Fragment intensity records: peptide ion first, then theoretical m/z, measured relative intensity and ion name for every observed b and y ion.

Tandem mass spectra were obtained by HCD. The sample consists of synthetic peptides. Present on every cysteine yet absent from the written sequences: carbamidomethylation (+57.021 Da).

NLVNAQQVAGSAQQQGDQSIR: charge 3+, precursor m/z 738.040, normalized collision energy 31
175.1190 64 y1
228.1343 100 b2
288.2030 1 y2
327.2027 10 b3
375.2350 9 y3
402.2039 1 y7²⁺
441.2456 6 b4
466.2332 1 y8²⁺
503.2936 7 y4
530.2625 2 y9²⁺
637.8078 2 y12²⁺
673.3264 26 y13²⁺
675.3420 31 y6
768.3999 9 b7
803.4006 36 y7
867.4683 1 b8
886.4377 2 y17²⁺
931.4592 12 y8
938.5054 1 b9
995.5269 1 b10
1059.5178 14 y9
1082.5588 5 b11
1153.5961 3 b12
1274.6084 1 y12
1345.6455 5 y13
1444.7139 1 y14

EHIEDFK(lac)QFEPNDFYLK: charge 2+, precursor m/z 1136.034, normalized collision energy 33
147.1128 21 y1
260.1969 16 y2
267.1088 100 b2
380.1928 45 b3
423.2602 15 y3
570.3286 13 y4
624.2624 23 b5
685.3555 16 y5
688.3119 50 b10²⁺
771.3308 10 b6
824.4063 12 y12²⁺
896.4512 51 y7
946.4411 21 y14²⁺
971.4469 26 b7
1025.4939 27 y8
1099.5055 41 b8
1172.5623 20 y9
1375.6165 44 b10
1762.8323 18 y13

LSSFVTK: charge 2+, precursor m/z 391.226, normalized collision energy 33
147.1128 27 y1
201.1234 26 b2
248.1605 100 y2
347.2289 35 y3
435.2238 4 b4
494.2973 15 y4
581.3293 30 y5
668.3614 66 y6

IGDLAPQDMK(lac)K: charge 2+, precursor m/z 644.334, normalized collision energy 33
147.1128 3 y1
171.1128 5 b2
286.1397 19 b3
347.2289 1 y2
399.2238 5 b4
445.2260 1 y7²⁺
470.2609 1 b5
593.2963 1 y4
889.4448 100 y7
941.4397 2 b9
1002.5289 44 y8

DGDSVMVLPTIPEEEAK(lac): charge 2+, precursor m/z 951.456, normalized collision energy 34
173.0557 11 b2
219.1339 7 y1
288.0826 10 b3
375.1147 12 b4
474.1831 12 b5
605.2236 21 b6
704.2920 12 b7
774.3516 100 y6
914.4288 9 b9
1085.5361 66 y9
1198.6201 30 y10

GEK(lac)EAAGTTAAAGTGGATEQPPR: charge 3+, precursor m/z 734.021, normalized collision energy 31
175.1190 56 y1
185.1159 2 y3²⁺
187.0713 15 b2
194.0974 1 b3²⁺
272.1717 18 y2
358.1665 11 b7²⁺
364.1903 7 y6²⁺
369.2245 100 y3
387.1874 54 b3
399.7089 1 y7²⁺
408.6903 1 b8²⁺
428.2196 18 y8²⁺
456.7303 2 y9²⁺
459.2142 5 b9²⁺
494.7327 8 b10²⁺
497.2831 26 y4
516.2300 17 b4
530.2513 21 b11²⁺
535.7649 6 y11²⁺
565.7698 5 b12²⁺
571.2834 1 y12²⁺
626.3256 20 y5
658.3043 20 b6
673.3151 15 b15²⁺
692.8444 5 y15²⁺
727.3734 45 y6
743.3682 1 y16²⁺
798.4105 29 y7
855.4319 53 y8
912.4534 66 y9
916.4189 3 b20²⁺
917.4211 2 b9
988.4582 3 b10
1013.5010 17 y10
1059.4952 2 b11
1070.5225 49 y11
1130.5323 1 b12
1141.5596 28 y12
1212.5967 12 y13
1283.6339 2 y14

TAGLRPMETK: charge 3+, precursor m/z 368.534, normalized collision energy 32
147.1128 29 y1
173.0921 23 b2
230.1135 3 b3
248.1605 50 y2
250.1530 1 b5²⁺
303.1518 2 y5²⁺
364.1996 1 b7²⁺
377.2031 1 y3
381.2024 3 y6²⁺
437.7444 7 y7²⁺
466.2551 100 y8²⁺
479.2448 1 b9²⁺
499.2987 1 b5
501.7737 48 y9²⁺
605.2963 12 y5
727.3920 4 b7
761.3975 3 y6
856.4346 3 b8

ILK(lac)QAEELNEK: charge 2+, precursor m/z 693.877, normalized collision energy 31
147.1128 15 y1
227.1754 29 b2
276.1554 11 y2
390.1983 33 y3
427.2915 59 b3
503.2824 23 y4
555.3501 3 b4
580.7933 42 y9²⁺
626.3872 3 b5
632.3250 26 y5
637.3353 3 y10²⁺
761.3676 22 y6
832.4047 100 y7
884.4724 2 b7
960.4633 49 y8
1160.5793 50 y9
1273.6635 10 y10

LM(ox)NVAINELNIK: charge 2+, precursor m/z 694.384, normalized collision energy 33
147.1128 61 y1
260.1969 11 y2
261.1267 55 b2
374.2398 20 y3
375.1697 64 b3
474.2381 11 b4
487.3239 18 y4
616.3665 13 y5
730.4094 37 y6
843.4935 28 y7
914.5306 100 y8
1013.5990 16 y9
1127.6418 65 y10

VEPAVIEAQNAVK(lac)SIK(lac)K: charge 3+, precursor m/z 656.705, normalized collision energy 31
147.1128 59 y1
229.1183 100 b2
326.1711 11 b3
347.2289 41 y2
374.2342 34 y5²⁺
397.2082 21 b4
423.7684 2 y6²⁺
459.2870 8 y7²⁺
460.3130 23 y3
496.2766 47 b5
547.3450 36 y4
609.3607 13 b6
680.3776 5 y11²⁺
711.3854 2 b13²⁺
736.9196 4 y12²⁺
738.4033 6 b7
747.4611 97 y5
809.4404 22 b8
811.4434 1 b15²⁺
846.5295 66 y6
917.5666 20 y7
937.4989 1 b9
1031.6095 20 y8
1122.5790 7 b11
1159.6681 2 y9
1359.7478 1 y11
1472.8319 4 y12
1571.9003 2 y13

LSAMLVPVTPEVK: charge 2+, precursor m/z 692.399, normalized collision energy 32
147.1128 23 y1
201.1234 14 b2
246.1812 4 y2
272.1605 34 b3
403.2010 24 b4
472.2766 22 y4
516.2850 6 b5
573.3243 9 y5
615.3535 1 b6
672.3926 9 y6
712.4062 8 b7
769.4454 100 y7
868.5139 26 y8
912.5223 1 b9
981.5979 13 y9
1270.7075 3 y12